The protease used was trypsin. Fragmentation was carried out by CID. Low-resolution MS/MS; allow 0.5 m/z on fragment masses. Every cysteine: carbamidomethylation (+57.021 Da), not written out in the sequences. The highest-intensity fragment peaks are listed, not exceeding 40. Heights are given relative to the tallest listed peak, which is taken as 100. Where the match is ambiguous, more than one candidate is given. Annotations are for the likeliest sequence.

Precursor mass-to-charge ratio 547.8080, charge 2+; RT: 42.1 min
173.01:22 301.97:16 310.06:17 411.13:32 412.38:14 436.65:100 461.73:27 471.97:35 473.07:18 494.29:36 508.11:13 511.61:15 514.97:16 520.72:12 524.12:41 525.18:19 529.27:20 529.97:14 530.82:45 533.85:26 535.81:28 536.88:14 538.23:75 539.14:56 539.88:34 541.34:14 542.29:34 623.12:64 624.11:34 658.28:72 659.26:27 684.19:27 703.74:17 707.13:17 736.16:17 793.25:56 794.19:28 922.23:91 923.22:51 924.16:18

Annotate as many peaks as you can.
310.06: y2+ | 411.13: y3+ | 524.12: y4+ | 623.12: y5+ | 736.16: y6+ | 793.25: y7+ | 922.23: y8+ | 461.73: y8++ | 173.01: b2+ | 301.97: b3+ | 471.97: b5+ | 684.19: b7+ | 525.18: y4+ 13C | 624.11: y5+ 13C | 794.19: y7+ 13C | 923.22: y8+ 13C

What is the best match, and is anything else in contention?
- TAEGIVLTYK	very strong

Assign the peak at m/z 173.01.
What appears at m/z 173.01 is b2+, namely the first 2 residues (TA), charge 1+.